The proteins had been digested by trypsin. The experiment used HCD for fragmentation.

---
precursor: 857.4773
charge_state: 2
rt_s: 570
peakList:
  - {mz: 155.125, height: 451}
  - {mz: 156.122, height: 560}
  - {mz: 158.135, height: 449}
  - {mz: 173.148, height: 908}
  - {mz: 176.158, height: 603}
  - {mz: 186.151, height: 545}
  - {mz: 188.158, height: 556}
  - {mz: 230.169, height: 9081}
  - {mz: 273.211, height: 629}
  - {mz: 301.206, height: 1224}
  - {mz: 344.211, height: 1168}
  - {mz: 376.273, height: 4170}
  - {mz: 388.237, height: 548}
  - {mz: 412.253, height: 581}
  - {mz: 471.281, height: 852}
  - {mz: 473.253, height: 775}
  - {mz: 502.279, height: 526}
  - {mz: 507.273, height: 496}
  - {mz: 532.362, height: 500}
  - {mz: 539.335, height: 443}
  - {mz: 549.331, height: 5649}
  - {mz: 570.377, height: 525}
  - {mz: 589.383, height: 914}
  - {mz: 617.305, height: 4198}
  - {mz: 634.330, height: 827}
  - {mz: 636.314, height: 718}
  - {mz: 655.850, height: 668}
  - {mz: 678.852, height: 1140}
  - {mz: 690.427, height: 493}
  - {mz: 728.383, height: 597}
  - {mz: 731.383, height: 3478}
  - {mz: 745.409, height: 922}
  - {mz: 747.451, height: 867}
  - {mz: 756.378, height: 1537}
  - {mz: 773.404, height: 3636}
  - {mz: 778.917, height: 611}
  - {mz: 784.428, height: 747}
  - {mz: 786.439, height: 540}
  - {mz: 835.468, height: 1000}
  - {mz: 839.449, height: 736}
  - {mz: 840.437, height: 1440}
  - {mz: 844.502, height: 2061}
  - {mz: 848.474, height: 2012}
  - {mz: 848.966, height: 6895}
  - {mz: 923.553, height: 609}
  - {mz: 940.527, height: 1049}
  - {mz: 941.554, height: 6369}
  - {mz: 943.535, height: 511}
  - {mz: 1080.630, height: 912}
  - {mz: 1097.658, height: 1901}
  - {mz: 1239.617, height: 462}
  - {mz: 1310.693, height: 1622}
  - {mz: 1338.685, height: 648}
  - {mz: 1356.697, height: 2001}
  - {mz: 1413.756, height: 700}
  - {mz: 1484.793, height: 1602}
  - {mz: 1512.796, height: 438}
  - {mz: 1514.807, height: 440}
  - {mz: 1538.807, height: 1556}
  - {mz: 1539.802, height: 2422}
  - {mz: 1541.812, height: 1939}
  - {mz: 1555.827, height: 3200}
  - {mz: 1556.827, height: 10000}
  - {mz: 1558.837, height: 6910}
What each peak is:
230.169  intact tag
273.211  a1
301.206  b1
376.273  y1
388.237  b2
471.281  y8 2+
502.279  b3
532.362  y3
549.331  y9 2+
589.383  y4
617.305  b4
690.427  y5
745.409  a5
747.451  y6
756.378  b5-NH3
773.404  b5
844.502  y7
848.474  parent-H2O 2+
848.966  parent-NH3 2+
923.553  y8-H2O
941.554  y8
1080.630  y9-NH3
1097.658  y9
1239.617  b11
1310.693  a12
1338.685  b12
1413.756  y12
Putative IDs: {"(+229.16)-ASNDRPPGTGGVK(+229.16)": "confident"}
Calculated mass: 1712.9575 Da
Mass error: -10.2 ppm
Intensity explained: 53%
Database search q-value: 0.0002
Observed mass: 1712.940 Da
Order taken from the database: none